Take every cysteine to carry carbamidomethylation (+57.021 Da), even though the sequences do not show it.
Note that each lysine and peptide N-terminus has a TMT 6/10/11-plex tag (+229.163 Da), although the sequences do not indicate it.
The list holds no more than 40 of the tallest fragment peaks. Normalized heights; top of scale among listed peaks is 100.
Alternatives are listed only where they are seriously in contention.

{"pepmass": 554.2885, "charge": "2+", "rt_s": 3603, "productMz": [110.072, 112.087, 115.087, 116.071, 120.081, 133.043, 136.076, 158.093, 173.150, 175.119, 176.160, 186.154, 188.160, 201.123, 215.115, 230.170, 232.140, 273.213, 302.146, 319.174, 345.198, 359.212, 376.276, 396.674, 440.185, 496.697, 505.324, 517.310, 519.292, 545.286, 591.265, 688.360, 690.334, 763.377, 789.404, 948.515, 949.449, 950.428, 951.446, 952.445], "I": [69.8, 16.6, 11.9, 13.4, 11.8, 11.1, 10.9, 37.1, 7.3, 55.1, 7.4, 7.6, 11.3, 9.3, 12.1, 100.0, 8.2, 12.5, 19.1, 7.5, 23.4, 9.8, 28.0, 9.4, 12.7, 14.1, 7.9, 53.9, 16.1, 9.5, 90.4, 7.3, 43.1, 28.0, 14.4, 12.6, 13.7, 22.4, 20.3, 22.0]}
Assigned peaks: [(175.119, "y1 +R"), (232.140, "y2 +G"), (319.174, "y3 +S"), (517.310, "y5 +VV"), (763.377, "y7 +MD"), (345.198, "b1 +D"), (591.265, "b3 +MD"), (690.334, "b4 +V"), (789.404, "b5 +V"), (158.093, "y1-NH3"), (215.115, "y2-NH3"), (302.146, "y3-NH3"), (545.286, "precursor-H2O²⁺"), (112.087, "Imm-R-NH3"), (230.170, "cleaved tag")]
Match: DMDVVSGR
Reliability: 0.99
PTMs: only the fixed ones
Formula: C42[13C]4H79N12[15N]O16S
Calculated mass: 1106.5593 Da
Intensity explained: 58%
Backbone bonds with an ion: 6 of 7
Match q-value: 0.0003
Protein match: Fibulin-5 (FBLN5, A0A8C0M0J8)
Residues: 352-359
Observed mass: 1106.562 Da
Stretches of unproven order: M2-D3

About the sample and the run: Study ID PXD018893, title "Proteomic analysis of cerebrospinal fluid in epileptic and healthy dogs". The sample is from Canis lupus familiaris. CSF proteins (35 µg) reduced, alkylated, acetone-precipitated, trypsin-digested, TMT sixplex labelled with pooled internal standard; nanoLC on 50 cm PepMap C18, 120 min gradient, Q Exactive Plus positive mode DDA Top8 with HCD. The sample: material: cerebrospinal fluid. Digested with trypsin. Which instrument? Q Exactive Plus.